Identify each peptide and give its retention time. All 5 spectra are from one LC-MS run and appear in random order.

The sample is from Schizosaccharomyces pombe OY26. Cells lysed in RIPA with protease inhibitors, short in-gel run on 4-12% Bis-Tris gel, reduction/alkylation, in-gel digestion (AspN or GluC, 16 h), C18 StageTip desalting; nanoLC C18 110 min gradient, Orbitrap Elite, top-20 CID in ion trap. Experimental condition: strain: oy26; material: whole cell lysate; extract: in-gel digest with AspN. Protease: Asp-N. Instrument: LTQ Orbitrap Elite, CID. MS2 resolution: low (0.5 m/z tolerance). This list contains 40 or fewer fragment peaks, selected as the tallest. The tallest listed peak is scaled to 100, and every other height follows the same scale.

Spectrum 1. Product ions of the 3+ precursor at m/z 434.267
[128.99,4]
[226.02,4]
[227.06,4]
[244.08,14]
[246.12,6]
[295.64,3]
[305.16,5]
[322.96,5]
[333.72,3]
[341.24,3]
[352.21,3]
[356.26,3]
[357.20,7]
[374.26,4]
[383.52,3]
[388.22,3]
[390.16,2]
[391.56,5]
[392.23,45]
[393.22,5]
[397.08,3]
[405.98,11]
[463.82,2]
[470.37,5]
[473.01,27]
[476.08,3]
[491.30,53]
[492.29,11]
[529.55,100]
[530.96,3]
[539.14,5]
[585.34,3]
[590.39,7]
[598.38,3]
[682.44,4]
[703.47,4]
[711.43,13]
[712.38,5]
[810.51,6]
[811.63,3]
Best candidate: DQLLKLVVSASK
Confidence in the match: 0.99
Marked peaks:
[128.99,4] "?"
[226.02,4] "?"
[227.06,4] "b2-NH3"
[244.08,14] "b2"
[246.12,6] "y5²⁺"
[295.64,3] "y6²⁺"
[305.16,5] "y3"
[322.96,5] "?"
[333.72,3] "?"
[341.24,3] "?"
[352.21,3] "y7²⁺"
[356.26,3] "b6²⁺"
[357.20,7] "b3"
[374.26,4] "y4-H2O"
[383.52,3] "?"
[388.22,3] "?"
[390.16,2] "?"
[391.56,5] "?"
[392.23,45] "y4"
[393.22,5] "y4+i"
[397.08,3] "?"
[405.98,11] "b7²⁺"
[463.82,2] "?"
[470.37,5] "b4"
[473.01,27] "y9²⁺"
[476.08,3] "?"
[491.30,53] "y5"
[492.29,11] "y5+i"
[529.55,100] "y10²⁺"
[530.96,3] "?"
[539.14,5] "?"
[585.34,3] "?"
[590.39,7] "y6"
[598.38,3] "b5"
[682.44,4] "?"
[703.47,4] "y7"
[711.43,13] "b6"
[712.38,5] "b6+i"
[810.51,6] "b7"
[811.63,3] "b7+i"
Retention time: 83.2 min

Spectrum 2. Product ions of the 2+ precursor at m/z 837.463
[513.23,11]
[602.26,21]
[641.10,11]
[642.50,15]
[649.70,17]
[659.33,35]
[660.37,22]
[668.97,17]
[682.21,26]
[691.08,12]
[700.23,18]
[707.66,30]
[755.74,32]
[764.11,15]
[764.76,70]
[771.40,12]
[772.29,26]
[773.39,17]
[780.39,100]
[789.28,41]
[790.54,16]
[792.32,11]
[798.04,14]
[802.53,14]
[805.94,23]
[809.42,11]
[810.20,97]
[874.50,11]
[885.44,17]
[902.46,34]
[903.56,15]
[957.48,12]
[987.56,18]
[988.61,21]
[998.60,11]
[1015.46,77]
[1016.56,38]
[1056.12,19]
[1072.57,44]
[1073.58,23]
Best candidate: DRKFLELLGPKTEQ
Confidence in the match: 0.99
Marked peaks:
[513.23,11] "?"
[602.26,21] "y5"
[641.10,11] "?"
[642.50,15] "?"
[649.70,17] "?"
[659.33,35] "y6"
[660.37,22] "b5"
[668.97,17] "?"
[682.21,26] "?"
[691.08,12] "?"
[700.23,18] "?"
[707.66,30] "?"
[755.74,32] "?"
[764.11,15] "?"
[764.76,70] "?"
[771.40,12] "b6-H2O"
[772.29,26] "y7 or b6-NH3"
[773.39,17] "?"
[780.39,100] "y13²⁺"
[789.28,41] "b6"
[790.54,16] "?"
[792.32,11] "?"
[798.04,14] "?"
[802.53,14] "?"
[805.94,23] "?"
[809.42,11] "?"
[810.20,97] "?"
[874.50,11] "a7"
[885.44,17] "y8"
[902.46,34] "b7"
[903.56,15] "b7+i"
[957.48,12] "?"
[987.56,18] "a8"
[988.61,21] "?"
[998.60,11] "b8-NH3"
[1015.46,77] "b8"
[1016.56,38] "b8+i"
[1056.12,19] "?"
[1072.57,44] "b9"
[1073.58,23] "b9+i"
Retention time: 72.8 min

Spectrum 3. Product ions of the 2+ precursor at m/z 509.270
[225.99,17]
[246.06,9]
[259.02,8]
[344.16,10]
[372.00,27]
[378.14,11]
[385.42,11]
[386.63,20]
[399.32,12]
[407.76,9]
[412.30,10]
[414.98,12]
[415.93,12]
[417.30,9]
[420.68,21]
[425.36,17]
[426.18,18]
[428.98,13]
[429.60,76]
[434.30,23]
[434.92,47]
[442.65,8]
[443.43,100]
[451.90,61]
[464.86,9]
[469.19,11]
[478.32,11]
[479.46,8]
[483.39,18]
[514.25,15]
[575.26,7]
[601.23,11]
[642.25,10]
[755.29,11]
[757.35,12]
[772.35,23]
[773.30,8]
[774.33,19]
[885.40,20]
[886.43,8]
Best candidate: DKKAASGNIN
Confidence in the match: 0.99
Marked peaks:
[225.99,17] "b2-H2O"
[246.06,9] "y2"
[259.02,8] "?"
[344.16,10] "a3"
[372.00,27] "?"
[378.14,11] "?"
[385.42,11] "?"
[386.63,20] "?"
[399.32,12] "?"
[407.76,9] "?"
[412.30,10] "?"
[414.98,12] "?"
[415.93,12] "?"
[417.30,9] "?"
[420.68,21] "?"
[425.36,17] "?"
[426.18,18] "b4-NH3"
[428.98,13] "?"
[429.60,76] "?"
[434.30,23] "?"
[434.92,47] "?"
[442.65,8] "y9-H2O²⁺"
[443.43,100] "b9²⁺ or b4"
[451.90,61] "y9²⁺"
[464.86,9] "?"
[469.19,11] "?"
[478.32,11] "?"
[479.46,8] "?"
[483.39,18] "?"
[514.25,15] "b5"
[575.26,7] "y6"
[601.23,11] "b6"
[642.25,10] "?"
[755.29,11] "b8-NH3"
[757.35,12] "y8-NH3"
[772.35,23] "b8"
[773.30,8] "b8+i"
[774.33,19] "y8"
[885.40,20] "b9"
[886.43,8] "b9+i"
Retention time: 25.3 min

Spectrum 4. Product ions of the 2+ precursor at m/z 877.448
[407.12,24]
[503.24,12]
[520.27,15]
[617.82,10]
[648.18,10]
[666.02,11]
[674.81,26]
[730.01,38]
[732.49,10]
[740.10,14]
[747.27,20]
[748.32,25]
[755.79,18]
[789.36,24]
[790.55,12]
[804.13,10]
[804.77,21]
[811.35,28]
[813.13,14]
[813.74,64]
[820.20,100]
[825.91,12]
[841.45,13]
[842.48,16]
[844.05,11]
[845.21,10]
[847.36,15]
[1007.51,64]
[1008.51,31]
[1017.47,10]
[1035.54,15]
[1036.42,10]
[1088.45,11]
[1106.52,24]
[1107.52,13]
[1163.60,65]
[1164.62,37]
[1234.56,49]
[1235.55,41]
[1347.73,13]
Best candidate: DYQIAGVMSGTKRAEK
Confidence in the match: 0.99
Marked peaks:
[407.12,24] "b3"
[503.24,12] "y4"
[520.27,15] "b4"
[617.82,10] "y12²⁺"
[648.18,10] "b6"
[666.02,11] "?"
[674.81,26] "y13²⁺"
[730.01,38] "?"
[732.49,10] "y6"
[740.10,14] "?"
[747.27,20] "b7"
[748.32,25] "?"
[755.79,18] "?"
[789.36,24] "y7"
[790.55,12] "y7+i"
[804.13,10] "?"
[804.77,21] "?"
[811.35,28] "?"
[813.13,14] "?"
[813.74,64] "?"
[820.20,100] "y15²⁺"
[825.91,12] "?"
[841.45,13] "?"
[842.48,16] "?"
[844.05,11] "?"
[845.21,10] "?"
[847.36,15] "?"
[1007.51,64] "y9"
[1008.51,31] "y9+i"
[1017.47,10] "?"
[1035.54,15] "?"
[1036.42,10] "?"
[1088.45,11] "?"
[1106.52,24] "y10"
[1107.52,13] "y10+i"
[1163.60,65] "y11"
[1164.62,37] "y11+i"
[1234.56,49] "y12"
[1235.55,41] "y12+i"
[1347.73,13] "y13"
Retention time: 55.1 min

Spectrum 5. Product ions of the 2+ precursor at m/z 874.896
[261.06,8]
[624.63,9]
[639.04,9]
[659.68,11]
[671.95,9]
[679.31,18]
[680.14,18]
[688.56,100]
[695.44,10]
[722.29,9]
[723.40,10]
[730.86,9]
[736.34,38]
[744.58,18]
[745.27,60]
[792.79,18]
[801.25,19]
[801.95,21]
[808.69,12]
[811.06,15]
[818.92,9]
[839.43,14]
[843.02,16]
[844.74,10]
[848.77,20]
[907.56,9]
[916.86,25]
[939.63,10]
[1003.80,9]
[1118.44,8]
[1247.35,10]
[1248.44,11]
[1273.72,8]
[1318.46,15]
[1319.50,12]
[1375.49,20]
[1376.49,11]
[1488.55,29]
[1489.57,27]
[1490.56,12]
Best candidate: DENIVHC(+57.02)SYEAGILE
Confidence in the match: 0.99
Marked peaks:
[261.06,8] "y2"
[624.63,9] "?"
[639.04,9] "?"
[659.68,11] "b11²⁺"
[671.95,9] "?"
[679.31,18] "?"
[680.14,18] "?"
[688.56,100] "b12²⁺"
[695.44,10] "?"
[722.29,9] "?"
[723.40,10] "?"
[730.86,9] "?"
[736.34,38] "?"
[744.58,18] "?"
[745.27,60] "b13²⁺"
[792.79,18] "?"
[801.25,19] "?"
[801.95,21] "?"
[808.69,12] "?"
[811.06,15] "?"
[818.92,9] "?"
[839.43,14] "?"
[843.02,16] "?"
[844.74,10] "?"
[848.77,20] "?"
[907.56,9] "?"
[916.86,25] "?"
[939.63,10] "?"
[1003.80,9] "?"
[1118.44,8] "b9"
[1247.35,10] "b10"
[1248.44,11] "?"
[1273.72,8] "?"
[1318.46,15] "b11"
[1319.50,12] "b11+i"
[1375.49,20] "b12"
[1376.49,11] "b12+i"
[1488.55,29] "b13"
[1489.57,27] "b13+i"
[1490.56,12] "?"
Retention time: 92.1 min